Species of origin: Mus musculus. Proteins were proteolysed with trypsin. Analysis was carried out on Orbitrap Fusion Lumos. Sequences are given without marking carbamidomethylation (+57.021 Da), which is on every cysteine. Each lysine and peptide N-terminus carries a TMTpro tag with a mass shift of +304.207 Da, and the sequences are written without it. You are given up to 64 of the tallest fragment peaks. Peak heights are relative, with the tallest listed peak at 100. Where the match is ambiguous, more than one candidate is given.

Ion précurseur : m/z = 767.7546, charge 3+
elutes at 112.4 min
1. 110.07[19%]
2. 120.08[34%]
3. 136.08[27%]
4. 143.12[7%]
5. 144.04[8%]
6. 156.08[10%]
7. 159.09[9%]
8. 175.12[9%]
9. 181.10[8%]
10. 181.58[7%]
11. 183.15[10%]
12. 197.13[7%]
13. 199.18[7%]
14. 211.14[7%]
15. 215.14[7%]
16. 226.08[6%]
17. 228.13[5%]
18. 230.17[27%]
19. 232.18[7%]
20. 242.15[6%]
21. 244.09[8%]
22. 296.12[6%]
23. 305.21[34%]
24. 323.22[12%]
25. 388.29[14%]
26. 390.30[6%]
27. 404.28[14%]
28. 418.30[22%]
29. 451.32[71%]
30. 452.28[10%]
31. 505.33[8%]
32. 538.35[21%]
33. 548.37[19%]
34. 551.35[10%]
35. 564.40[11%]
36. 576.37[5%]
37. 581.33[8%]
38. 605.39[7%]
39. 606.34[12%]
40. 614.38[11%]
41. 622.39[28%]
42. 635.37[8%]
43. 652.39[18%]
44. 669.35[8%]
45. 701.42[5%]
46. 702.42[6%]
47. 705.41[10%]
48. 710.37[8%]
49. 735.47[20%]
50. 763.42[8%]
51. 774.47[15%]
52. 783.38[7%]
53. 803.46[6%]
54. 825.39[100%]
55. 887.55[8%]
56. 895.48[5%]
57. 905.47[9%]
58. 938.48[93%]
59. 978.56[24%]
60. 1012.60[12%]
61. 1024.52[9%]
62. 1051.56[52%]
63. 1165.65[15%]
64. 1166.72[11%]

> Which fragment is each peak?
y1 451.32, y2 538.35, y3 652.39, y5 895.48, y6 1024.52, b1 452.28, b2 581.33, b3 710.37, b4 825.39, b5 938.48, b6 1051.56, y3-NH3 635.37, y4-NH3 763.42, int DQ 244.09, immonium F 120.08, intact tag 305.21

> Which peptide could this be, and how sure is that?
* FEEDLLLLEDQNSK (99%)
Looks chimeric with: VFAIQDPTLPLTSYK (3+, m/z 767.78): b2 551.35, y2 614.38, b3 622.39, y3 701.42, b4 735.47, b6 978.56, y6 1012.60